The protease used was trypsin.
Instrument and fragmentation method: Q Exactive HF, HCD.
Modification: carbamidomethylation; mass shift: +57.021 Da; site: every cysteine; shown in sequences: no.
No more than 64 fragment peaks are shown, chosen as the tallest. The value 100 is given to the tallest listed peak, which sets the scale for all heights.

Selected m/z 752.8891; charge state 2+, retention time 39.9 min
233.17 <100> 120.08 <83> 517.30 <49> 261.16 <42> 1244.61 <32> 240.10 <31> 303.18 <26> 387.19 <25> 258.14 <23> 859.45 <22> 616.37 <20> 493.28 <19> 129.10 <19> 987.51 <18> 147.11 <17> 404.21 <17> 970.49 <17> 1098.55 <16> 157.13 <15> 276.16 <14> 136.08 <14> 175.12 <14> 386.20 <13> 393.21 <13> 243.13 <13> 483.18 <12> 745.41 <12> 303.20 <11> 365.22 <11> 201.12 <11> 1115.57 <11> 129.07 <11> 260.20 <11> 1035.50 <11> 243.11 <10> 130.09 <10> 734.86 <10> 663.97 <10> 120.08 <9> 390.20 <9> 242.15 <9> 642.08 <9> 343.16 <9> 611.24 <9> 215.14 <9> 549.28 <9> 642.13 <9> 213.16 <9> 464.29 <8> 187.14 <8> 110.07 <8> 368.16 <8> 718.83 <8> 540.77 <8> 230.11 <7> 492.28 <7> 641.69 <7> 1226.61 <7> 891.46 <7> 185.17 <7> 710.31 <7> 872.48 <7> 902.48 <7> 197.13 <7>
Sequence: FLEQQNQVLET(+27.99)K, probability 90%
Modifications: formylation on T11; Calculated monoisotopic mass: 1503.7569 Da; Precursor error: +4.5 ppm; Explained intensity: 52%; Cleavages seen: 7 of 11; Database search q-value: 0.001; Measured neutral mass: 1503.764 Da
Peak labels: a2 233.17, imm(F) 120.08, b2 261.16, y10 1244.61, y3-H2O 387.19, y2-H2O 258.14, y7 859.45, y1-H2O 129.10, y8 987.51, y1 147.11, y8-NH3 970.49, y9-NH3 1098.55, y2 276.16, int(LE) 243.13, y6 745.41, y9 1115.57, int(QN) 243.11, y1-NH3 130.09, b3 390.20, int(LE-CO) 215.14, y9-H2O++ 549.28, int(VL) 213.16, y10-H2O 1226.61, int(VL-CO) 185.17